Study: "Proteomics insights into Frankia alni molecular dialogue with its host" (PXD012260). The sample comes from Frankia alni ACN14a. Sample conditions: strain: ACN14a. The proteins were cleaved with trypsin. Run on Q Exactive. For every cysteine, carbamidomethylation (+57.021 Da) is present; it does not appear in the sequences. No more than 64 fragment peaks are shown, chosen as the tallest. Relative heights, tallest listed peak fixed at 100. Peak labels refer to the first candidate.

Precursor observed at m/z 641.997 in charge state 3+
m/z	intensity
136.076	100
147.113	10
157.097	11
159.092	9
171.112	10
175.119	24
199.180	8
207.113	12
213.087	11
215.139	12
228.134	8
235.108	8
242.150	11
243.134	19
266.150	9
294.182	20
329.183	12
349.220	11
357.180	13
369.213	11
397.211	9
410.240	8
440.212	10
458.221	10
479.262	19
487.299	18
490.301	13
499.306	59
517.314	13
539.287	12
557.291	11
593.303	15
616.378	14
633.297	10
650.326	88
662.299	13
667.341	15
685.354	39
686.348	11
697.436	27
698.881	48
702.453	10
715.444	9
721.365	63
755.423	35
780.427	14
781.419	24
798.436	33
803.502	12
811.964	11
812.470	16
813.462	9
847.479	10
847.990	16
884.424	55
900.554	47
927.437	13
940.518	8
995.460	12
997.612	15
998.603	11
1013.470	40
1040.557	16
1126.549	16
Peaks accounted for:
147.113 → y1
294.182 → y2
479.262 → y4
593.303 → y5
650.326 → y6
721.365 → y7
884.424 → y8
1013.470 → y9
1126.549 → y10
157.097 → b2
228.134 → b3
357.180 → b4
557.291 → b6
685.354 → b7
798.436 → b8
1040.557 → b10
633.297 → y6-NH3
995.460 → y9-H2O
539.287 → b6-H2O
667.341 → b7-H2O
780.427 → b8-H2O
781.419 → b8-NH3
329.183 → a4
207.113 → int. YA-CO
215.139 → int. LE-CO
235.108 → int. YA
242.150 → int. IQ
243.134 → int. LE
136.076 → imm. Y
Match: VGAESIQILEYAGNGQFK
P(correct): 0.99
Mods: none; Calculated monoisotopic mass: 1922.9738 Da; Intensity explained: 56%; Bond coverage: 14 of 17; Species: Frankia alni; Observed mass: 1922.969 Da; Residues the ladder does not order: V1-G2, S5-I6, G15-Q16